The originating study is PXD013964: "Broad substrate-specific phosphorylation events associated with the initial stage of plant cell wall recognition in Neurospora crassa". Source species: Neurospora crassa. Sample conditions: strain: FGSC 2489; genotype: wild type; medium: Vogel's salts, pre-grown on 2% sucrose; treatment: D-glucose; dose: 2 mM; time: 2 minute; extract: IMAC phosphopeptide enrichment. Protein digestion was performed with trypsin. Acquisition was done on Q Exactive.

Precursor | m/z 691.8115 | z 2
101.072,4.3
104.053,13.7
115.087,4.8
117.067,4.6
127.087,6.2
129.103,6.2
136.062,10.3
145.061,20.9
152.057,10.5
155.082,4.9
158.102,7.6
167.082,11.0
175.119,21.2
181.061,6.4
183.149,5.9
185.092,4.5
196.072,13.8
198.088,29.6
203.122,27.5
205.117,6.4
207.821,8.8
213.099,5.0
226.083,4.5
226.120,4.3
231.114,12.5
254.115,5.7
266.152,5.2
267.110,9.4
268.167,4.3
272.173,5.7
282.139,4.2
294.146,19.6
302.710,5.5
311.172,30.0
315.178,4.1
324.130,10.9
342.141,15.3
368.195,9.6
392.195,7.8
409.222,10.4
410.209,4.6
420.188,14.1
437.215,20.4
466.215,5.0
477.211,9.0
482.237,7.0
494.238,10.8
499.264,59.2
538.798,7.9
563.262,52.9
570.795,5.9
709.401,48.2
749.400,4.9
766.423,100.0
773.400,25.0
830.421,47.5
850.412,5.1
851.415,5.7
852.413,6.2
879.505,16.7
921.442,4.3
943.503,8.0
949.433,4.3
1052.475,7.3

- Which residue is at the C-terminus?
  R, arginine.

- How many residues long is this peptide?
  13 amino acid residues.

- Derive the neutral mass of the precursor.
  Taking the proton mass 1.00728 off the m/z and then multiplying by 2 gives 1381.608 Da.

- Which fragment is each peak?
  101.072 (Imm-Q), 104.053 (Imm-M), 117.067 (a2), 145.061 (b2), 175.119 (y1), 268.167 (LGP internal), 315.178 (y3-CH4SO), 342.141 (b4-H3PO4), 499.264 (y5-CH4SO), 563.262 (y5), 570.795 (y11-H3PO4^2), 709.401 (y7-CH4SO), 766.423 (y8-CH4SO), 773.400 (y7), 830.421 (y8), 879.505 (y9-CH4SO), 943.503 (y9)

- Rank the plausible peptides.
  #1 GSS[Phospho]QLGPLPSGM[Oxidation]R, 0.98

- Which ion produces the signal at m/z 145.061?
  It is b2 at m/z 145.061: the first 2 residues (GS), charge 1+.

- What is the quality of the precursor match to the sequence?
  theoretical_mz=691.8103; error=+1.7 ppm.

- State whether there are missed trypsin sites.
  None.

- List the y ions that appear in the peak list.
  y1, y5, y7, y8 and y9.